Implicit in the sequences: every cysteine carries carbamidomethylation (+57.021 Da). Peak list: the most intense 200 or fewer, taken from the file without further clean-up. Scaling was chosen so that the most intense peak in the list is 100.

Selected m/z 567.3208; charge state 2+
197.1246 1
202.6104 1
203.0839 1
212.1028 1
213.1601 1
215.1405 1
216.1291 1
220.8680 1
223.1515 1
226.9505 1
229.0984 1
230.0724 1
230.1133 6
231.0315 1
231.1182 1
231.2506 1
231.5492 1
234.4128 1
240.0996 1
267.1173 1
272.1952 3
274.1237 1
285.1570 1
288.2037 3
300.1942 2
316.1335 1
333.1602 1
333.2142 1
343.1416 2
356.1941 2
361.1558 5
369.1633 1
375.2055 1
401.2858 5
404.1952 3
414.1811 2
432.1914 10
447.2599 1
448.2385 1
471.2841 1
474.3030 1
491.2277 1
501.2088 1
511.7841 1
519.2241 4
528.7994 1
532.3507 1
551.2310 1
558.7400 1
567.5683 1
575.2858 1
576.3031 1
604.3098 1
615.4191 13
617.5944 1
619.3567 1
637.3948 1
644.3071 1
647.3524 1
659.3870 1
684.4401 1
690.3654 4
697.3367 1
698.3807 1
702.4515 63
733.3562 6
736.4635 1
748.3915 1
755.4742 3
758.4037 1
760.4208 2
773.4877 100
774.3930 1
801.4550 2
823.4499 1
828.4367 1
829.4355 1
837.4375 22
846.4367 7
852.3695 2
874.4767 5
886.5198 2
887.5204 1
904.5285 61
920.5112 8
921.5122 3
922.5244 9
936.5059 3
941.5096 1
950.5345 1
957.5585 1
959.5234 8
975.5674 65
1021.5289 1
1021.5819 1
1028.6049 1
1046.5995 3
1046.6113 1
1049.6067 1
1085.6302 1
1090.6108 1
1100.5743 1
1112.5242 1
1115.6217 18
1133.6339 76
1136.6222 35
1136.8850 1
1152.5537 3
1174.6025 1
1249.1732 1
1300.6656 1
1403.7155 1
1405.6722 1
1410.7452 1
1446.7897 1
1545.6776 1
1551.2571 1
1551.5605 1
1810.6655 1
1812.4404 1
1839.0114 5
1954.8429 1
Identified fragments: 773.4877 [y6] | 1133.6339 [precursor] | 975.5674 [y8] | 702.4515 [y5] | 904.5285 [y7] | 615.4191 [y4] | 432.1914 [b5] | 959.5234 [b9] | 846.4367 [b8] | 230.1133 [b3] | 733.3562 [b7] | 401.2858 [y3] | 361.1558 [b4] | 519.2241 [b6] | 288.2037 [y2] | 755.4742 [y6-H2O] | 404.1952 [a5] | 1046.5995 [y9] | 414.1811 [b5-H2O] | 886.5198 [y7-H2O] | 343.1416 [b4-H2O] | 333.1602 [a4] | 957.5585 [y8-H2O] | 828.4367 [b8-H2O] | 684.4401 [y5-H2O] | 941.5096 [b9-H2O] | 501.2088 [b6-H2O] | 274.1237 [internal AAM] | 491.2277 [a6] | 231.1182 [b3 13C] | 887.5204 [y7-H2O 13C] | 203.0839 [internal AM] | 212.1028 [b3-H2O]
Sequence: SAAMASK(+86.04)IIR
Reliability: 0.90
Lower-ranked matches: n/a
Molecular formula: C48H88N14O15S; Calculated monoisotopic mass: 1132.6274 Da; Error: -0.3 ppm; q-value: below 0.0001; From protein: UDP-glucuronosyltransferase 3A2 (Ugt3a2, Q8JZZ0); Species: Mus musculus; Neutral mass: 1132.627 Da

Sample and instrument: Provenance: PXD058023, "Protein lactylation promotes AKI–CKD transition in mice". Biological source: Mus musculus. Peptides were generated by digestion with trypsin. The instrument used was timsTOF Pro. Charge deconvolution was applied to those fragments whose charge was readable.